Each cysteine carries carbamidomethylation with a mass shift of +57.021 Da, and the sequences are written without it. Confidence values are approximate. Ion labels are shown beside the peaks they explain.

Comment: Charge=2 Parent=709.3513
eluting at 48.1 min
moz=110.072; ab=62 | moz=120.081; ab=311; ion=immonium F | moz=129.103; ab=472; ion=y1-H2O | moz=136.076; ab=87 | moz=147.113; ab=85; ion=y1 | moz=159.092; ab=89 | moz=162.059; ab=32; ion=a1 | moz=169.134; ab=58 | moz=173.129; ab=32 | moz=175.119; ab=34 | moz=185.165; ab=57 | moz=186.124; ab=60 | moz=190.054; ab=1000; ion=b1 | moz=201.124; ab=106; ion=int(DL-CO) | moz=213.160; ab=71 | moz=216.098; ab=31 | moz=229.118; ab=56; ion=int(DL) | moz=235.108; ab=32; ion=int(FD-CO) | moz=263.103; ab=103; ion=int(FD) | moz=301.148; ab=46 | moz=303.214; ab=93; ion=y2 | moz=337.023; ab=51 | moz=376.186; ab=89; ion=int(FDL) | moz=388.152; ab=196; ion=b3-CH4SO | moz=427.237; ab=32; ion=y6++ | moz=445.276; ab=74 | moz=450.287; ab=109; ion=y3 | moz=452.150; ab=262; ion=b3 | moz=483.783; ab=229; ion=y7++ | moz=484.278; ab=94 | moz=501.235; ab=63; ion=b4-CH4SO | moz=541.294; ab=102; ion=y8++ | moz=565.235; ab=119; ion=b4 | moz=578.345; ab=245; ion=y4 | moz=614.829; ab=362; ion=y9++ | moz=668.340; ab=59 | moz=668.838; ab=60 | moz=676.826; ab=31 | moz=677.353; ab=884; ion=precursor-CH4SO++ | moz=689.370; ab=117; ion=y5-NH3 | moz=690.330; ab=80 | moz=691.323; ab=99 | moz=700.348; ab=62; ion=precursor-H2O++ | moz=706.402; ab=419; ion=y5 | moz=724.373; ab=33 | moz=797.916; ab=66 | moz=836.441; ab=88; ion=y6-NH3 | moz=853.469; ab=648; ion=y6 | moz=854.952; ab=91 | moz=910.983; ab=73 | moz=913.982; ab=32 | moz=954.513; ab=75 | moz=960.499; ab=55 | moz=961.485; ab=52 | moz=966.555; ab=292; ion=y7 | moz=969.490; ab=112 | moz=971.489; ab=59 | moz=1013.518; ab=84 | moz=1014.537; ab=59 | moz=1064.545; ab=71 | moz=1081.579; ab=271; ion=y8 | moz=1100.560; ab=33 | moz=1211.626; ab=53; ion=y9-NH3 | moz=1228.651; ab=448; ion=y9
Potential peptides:
1) [Acetyl]-M[Oxidation]FDLFQQFRK [near certain]
PTMs: acetylation on the N-terminus and oxidation on M1; Formula: C66H96N16O17S; Matched intensity: 78%; Bonds covered: 9 of 9; Neutral mass: 1416.688 Da; Order not shown by the fragments: none

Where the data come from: Biological source: Homo sapiens. MS/MS fragmentation: HCD.